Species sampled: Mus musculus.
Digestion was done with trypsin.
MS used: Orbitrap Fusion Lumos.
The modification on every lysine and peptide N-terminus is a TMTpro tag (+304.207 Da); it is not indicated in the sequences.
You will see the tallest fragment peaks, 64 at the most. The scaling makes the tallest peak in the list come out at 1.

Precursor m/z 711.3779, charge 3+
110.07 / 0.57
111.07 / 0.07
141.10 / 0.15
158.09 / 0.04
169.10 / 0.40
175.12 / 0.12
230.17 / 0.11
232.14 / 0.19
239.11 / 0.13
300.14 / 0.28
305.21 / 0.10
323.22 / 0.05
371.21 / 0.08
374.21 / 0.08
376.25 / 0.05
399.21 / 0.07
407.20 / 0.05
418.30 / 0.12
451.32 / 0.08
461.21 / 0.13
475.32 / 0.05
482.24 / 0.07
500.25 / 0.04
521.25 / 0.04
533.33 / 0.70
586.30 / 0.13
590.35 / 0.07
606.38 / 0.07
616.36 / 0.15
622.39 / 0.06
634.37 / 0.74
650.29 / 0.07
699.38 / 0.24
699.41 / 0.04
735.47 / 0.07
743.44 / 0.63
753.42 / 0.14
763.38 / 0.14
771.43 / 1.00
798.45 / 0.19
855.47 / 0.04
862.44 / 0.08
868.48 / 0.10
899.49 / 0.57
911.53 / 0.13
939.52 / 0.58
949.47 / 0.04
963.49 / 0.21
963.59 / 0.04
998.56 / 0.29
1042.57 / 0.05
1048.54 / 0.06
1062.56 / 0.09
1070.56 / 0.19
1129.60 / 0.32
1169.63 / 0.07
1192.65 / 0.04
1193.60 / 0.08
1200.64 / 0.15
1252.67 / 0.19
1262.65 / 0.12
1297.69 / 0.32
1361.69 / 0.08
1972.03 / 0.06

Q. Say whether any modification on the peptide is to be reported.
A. Yes, list oxidation on M13.

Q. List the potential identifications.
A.
  LDTHPAMVTVLEM[Oxidation]GAAR [99%]

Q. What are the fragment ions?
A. 771.43: b4, 634.37: b3, 533.33: b2, 743.44: a4, 939.52: b6, 110.07: imm. H, 899.49: y9-CH4SO, 169.10: int PA, 1297.69: y13-CH4SO, 1129.60: y11-CH4SO, 998.56: y10-CH4SO, 300.14: int PAM, 699.38: y7-CH4SO, 963.49: y9, 798.45: y8-CH4SO, 1070.56: b7, 1252.67: b9-H2O, 616.36: b3-H2O, 1200.64: y12-CH4SO, 141.10: int PA-CO, 763.38: y7, 753.42: b4-H2O, 586.30: y6-CH4SO, 911.53: a6, 239.11: int TH, 418.30: b1, 175.12: y1, 305.21: intact tag, 868.48: b5, 1062.56: y10, 862.44: y8, 1193.60: y11, 1361.69: y13, 374.21: y4, 650.29: y6, 1169.63: b8, 399.21: int PAMV, 606.38: a3, 1042.57: a7, 407.20: int THPA, 500.25: y14^3, 521.25: y5, 158.09: y1-NH3